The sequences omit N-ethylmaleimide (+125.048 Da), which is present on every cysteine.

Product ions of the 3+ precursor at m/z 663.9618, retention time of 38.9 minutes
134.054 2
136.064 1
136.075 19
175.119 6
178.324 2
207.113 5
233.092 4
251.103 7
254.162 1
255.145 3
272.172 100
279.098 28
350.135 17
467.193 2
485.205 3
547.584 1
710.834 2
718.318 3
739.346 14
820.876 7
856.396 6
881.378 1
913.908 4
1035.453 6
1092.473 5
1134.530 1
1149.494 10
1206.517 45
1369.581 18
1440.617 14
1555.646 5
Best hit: YDAYGGGPGYGERPYDPR - 90%
Modified residues: none
Molecular formula: C89H120N24O29
Calculated mass: 1988.8653 Da
Precursor mass error: -0.9 ppm
Intensity explained: 67%
Cleavages seen: 8 of 17
Taxon: Rhodotorula toruloides
Precursor neutral mass: 1988.864 Da
Residues whose order the peaks leave open: G6-P14, Y15-D16
Marked peaks:
134.054 2 n/a
136.064 1 n/a
136.075 19 immonium Y
175.119 6 y1+
178.324 2 n/a
207.113 5 n/a
233.092 4 n/a
251.103 7 a2+
254.162 1 y2-H2O+
255.145 3 y2-NH3+
272.172 100 y2+
279.098 28 b2+
350.135 17 b3+
467.193 2 n/a
485.205 3 n/a
547.584 1 y15+++
710.834 2 y13++
718.318 3 n/a
739.346 14 y14++
820.876 7 y15++
856.396 6 y16++
881.378 1 n/a
913.908 4 y17++
1035.453 6 n/a
1092.473 5 n/a
1134.530 1 y9-H2O+
1149.494 10 n/a
1206.517 45 n/a
1369.581 18 n/a
1440.617 14 b14+
1555.646 5 n/a

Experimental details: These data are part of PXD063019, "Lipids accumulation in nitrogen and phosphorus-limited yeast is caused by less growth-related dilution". Species listed for the study: Yarrowia lipolytica and Rhodotorula toruloides. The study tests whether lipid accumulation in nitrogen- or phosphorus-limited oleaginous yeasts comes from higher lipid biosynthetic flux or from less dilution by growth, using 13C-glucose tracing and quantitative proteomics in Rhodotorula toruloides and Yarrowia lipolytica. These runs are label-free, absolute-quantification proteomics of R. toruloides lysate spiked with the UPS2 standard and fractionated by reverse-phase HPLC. Conditions of this sample: strain: IFO0880; material: cells; method: label-free data-dependent acquisition, Orbitrap Fusion Lumos. Protease used: trypsin. For these spectra the fragmentation method was HCD.